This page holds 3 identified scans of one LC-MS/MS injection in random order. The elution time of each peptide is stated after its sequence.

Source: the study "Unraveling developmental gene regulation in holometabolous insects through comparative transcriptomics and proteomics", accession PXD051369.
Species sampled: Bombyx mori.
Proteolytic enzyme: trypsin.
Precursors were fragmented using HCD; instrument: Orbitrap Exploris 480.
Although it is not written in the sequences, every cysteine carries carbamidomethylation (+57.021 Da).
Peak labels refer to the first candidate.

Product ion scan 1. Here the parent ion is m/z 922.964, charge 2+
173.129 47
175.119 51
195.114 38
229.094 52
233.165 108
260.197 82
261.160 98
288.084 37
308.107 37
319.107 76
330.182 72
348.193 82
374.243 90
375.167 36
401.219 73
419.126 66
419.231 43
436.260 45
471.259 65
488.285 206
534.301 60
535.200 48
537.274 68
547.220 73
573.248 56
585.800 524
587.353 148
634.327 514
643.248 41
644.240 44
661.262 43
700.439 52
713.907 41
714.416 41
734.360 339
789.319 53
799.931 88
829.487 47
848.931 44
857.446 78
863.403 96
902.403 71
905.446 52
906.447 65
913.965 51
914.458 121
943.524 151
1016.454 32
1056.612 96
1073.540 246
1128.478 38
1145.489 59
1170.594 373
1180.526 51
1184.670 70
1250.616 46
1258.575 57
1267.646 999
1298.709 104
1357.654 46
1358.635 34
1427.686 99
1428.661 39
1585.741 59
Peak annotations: 260.197 [y2+ +LK]; 374.243 [y3+ +N]; 488.285 [y4+ +N]; 587.353 [y5+ +V]; 700.439 [y6+ +I]; 829.487 [y7+ +E]; 943.524 [y8+ +N]; 1056.612 [y9+ +I]; 1184.670 [y10+ +Q]; 1298.709 [y11+ +N]; 713.907 [y12++ +K]; 799.931 [y14++ +GD]; 857.446 [y15++ +N[Deamidated]]; 419.126 [b4+]; 547.220 [b5+ +K]; 661.262 [b6+ +N]; 789.319 [b7+ +Q]; 902.403 [b8+ +I]; 1016.454 [b9+ +N]; 1145.489 [b10+ +E]; 573.248 [b10++]; 1258.575 [b11+ +I]; 1357.654 [b12+ +V]; 1585.741 [b14+ +NN]; 471.259 [y4-NH3+]; 848.931 [y15-NH3++]; 643.248 [b6-H2O+]; 644.240 [b6-NH3+]; 1128.478 [b10-NH3+]; 913.965 [precursor-H2O++]; 914.458 [precursor-NH3++]; 288.084 [internal N[Deamidated]GD]
Peptide: MN[Deamidated]GDKNQINEIVNNLK
Est. probability: 99%
Alternative assignments: none close
RT (min): 83.0

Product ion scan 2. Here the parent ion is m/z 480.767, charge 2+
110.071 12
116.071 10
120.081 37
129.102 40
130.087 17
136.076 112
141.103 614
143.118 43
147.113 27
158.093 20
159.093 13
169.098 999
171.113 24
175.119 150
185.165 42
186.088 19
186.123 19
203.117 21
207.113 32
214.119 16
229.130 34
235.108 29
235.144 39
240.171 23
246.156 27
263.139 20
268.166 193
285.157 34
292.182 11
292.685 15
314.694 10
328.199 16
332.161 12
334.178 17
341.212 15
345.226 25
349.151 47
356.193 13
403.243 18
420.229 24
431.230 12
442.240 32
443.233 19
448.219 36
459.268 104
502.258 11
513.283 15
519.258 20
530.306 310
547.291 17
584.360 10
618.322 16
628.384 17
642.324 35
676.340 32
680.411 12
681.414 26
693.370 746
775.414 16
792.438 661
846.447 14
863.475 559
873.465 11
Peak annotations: 175.119 [y1+ +R]; 246.156 [y2+ +A]; 345.226 [y3+ +V]; 459.268 [y4+ +N]; 530.306 [y5+ +A]; 693.370 [y6+ +Y]; 792.438 [y7+ +V]; 863.475 [y8+ +A]; 169.098 [b2+ +PA]; 268.166 [b3+ +V]; 431.230 [b4+ +Y]; 158.093 [y1-NH3+]; 229.130 [y2-NH3+]; 328.199 [y3-NH3+]; 442.240 [y4-NH3+]; 513.283 [y5-NH3+]; 676.340 [y6-NH3+]; 775.414 [y7-NH3+]; 846.447 [y8-NH3+]; 141.103 [a2+]; 240.171 [a3+]; 143.118 [internal AV-CO]; 171.113 [internal AV]; 186.088 [internal AN]; 186.123 [internal NV-CO]; 207.113 [internal YA-CO]; 214.119 [internal NV]; 235.108 [internal YA]; 235.144 [internal VY-CO]; 263.139 [internal VY]; 285.157 [internal ANV]; 334.178 [internal AVY]; 349.151 [internal YAN]; 356.193 [internal ANVA]; 448.219 [internal VYAN]; 136.076 [Imm-Y]
Peptide: PAVYANVAR
Est. probability: 99%
Alternative assignments: none close
RT (min): 67.0

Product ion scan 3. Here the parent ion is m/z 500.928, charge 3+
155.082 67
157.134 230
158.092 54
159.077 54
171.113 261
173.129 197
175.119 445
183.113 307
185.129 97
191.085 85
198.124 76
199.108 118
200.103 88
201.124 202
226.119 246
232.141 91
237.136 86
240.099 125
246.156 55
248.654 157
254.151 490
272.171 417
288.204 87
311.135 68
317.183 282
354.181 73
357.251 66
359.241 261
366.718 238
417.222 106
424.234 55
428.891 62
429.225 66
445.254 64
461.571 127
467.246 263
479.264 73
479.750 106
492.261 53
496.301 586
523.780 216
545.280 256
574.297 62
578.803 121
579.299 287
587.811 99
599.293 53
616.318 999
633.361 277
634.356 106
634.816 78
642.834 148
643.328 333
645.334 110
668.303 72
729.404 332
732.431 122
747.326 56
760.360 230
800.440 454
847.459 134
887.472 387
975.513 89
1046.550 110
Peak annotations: 175.119 [y1+ +R]; 288.204 [y2+ +L]; 359.241 [y3+ +A]; 496.301 [y4+ +H]; 248.654 [y4++]; 633.361 [y5+ +H]; 317.183 [y5++]; 732.431 [y6+ +V]; 366.718 [y6++]; 847.459 [y7+ +D]; 424.234 [y7++]; 975.513 [y8+ +Q]; 1046.550 [y9+ +A]; 523.780 [y9++]; 587.811 [y10++ +Q]; 467.246 [y12+++ +PQ]; 199.108 [b2+ +TP]; 158.092 [y1-NH3+]; 479.750 [y8-NH3++]; 578.803 [y10-H2O++]; 579.299 [y10-NH3++]; 642.834 [y11-H2O++]; 643.328 [y11-NH3++]; 171.113 [a2+]; 354.181 [internal PQQ]; 668.303 [internal PQQAQD]
Peptide: TPQQAQDVHHALR
Est. probability: 99%
Alternative assignments: none close
RT (min): 32.3